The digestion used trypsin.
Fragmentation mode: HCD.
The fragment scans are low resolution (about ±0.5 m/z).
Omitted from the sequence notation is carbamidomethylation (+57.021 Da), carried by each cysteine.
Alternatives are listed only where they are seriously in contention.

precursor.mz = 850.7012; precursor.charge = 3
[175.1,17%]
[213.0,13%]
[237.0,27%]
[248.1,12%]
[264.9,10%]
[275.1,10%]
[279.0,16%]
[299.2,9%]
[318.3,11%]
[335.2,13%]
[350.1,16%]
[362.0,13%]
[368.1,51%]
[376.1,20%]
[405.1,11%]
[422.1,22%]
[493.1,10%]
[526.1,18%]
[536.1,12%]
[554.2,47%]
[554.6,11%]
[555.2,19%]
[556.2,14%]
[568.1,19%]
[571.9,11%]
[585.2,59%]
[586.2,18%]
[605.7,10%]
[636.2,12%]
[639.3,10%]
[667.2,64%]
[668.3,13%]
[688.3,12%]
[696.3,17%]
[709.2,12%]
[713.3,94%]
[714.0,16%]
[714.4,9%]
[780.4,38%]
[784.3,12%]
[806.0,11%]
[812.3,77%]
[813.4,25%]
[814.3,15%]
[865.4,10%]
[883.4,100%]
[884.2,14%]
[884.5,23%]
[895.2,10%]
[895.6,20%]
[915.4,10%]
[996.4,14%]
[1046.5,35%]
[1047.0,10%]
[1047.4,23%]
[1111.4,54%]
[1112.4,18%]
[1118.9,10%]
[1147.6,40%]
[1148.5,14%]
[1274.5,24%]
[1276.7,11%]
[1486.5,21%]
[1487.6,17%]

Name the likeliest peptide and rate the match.
DDHWIIDTDYETYAVQYSCR - almost certain, 99%

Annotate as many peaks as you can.
y7 883.4, y5 713.3, y6 812.3, b5 667.2, y4 585.2, b9 1111.4, b3 368.1, b4 554.2, y9 1147.6, b6 780.4, y8 1046.5, y6 isotope 813.4, b10 1274.5, y3 422.1, y4-NH3 568.1, y4 isotope 586.2, a4 526.1, b9 isotope 1112.4, y5-NH3 696.3, y1 175.1, b3-H2O 350.1, y9 isotope 1148.5, b8 996.4, y7 isotope 884.2, b2-H2O 213.0, b5 isotope 668.3, y2 335.2, b4-H2O 536.1, y3-NH3 405.1, y7-H2O 865.4, b7 895.2, a5 or y10++ 639.3